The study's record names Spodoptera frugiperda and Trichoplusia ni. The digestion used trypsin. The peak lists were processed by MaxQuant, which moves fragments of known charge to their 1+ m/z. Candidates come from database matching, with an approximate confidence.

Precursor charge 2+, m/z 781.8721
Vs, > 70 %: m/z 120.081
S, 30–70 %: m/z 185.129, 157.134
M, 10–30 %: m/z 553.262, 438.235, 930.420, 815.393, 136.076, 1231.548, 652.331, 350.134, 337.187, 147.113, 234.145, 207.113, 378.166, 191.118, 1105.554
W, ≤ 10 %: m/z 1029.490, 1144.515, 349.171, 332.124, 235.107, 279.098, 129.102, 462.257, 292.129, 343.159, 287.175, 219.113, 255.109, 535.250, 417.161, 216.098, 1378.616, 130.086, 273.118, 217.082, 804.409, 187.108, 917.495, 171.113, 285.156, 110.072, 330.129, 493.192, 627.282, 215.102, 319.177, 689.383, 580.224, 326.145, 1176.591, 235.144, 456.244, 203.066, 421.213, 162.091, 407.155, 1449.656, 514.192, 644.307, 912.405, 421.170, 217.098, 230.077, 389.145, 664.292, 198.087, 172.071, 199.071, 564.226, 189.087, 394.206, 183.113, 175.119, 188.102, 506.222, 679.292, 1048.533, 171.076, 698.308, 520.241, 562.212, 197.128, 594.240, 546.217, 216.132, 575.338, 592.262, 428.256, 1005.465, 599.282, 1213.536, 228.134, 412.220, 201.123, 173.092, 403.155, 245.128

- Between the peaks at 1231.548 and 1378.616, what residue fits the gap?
  Gap 147.068: phenylalanine (F), residue mass 147.068.

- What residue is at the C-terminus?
  It is lysine (K).

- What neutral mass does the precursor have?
  From (m/z − 1.00728) × 2 we get 1561.730 Da.

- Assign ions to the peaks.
  immonium F (120.081), y1-H2O (129.102), y1-NH3 (130.086), immonium Y (136.076), y1 (147.113), a2 (157.134), b2 (185.129), int. DV-CO (187.108), int. DT-CO (189.087), int. AF-CO (191.118), int. DT-H2O (199.071), int. SD (203.066), int. FS-CO (207.113), int. DV (215.102), int. DT (217.082), int. FS-H2O (217.098), int. AF (219.113), int. FS (235.107), int. DY (279.098), int. TW[Trp->Kynurenin] (292.129), y2-H2O (319.177), int. DVD (330.129), int. FSD-H2O (332.124), y2 (337.187), int. FSD (350.134), int. VDY (378.166), int. DTW[Trp->Kynurenin]-H2O (389.145), int. DTW[Trp->Kynurenin] (407.155), int. SDVD (417.161), int. AFSD (421.170), y3-NH3 (421.213), y3 (438.235), int. DVDY (493.192), int. VDTW[Trp->Kynurenin] (506.222), y4-H2O (535.250), y4 (553.262), y5 (652.331), y6 (815.393), y7-H2O (912.405), y7 (930.420), y8 (1029.490), y9 (1144.515), y10-H2O (1213.536), y10 (1231.548), y11 (1378.616), y12 (1449.656)

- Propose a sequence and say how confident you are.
  1. IAFSDVDYVDTW[Trp->Kynurenin]K (probable, 90%)

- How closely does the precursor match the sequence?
  Calc. m/z 781.8723, error -0.3 ppm.

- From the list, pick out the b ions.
  b2.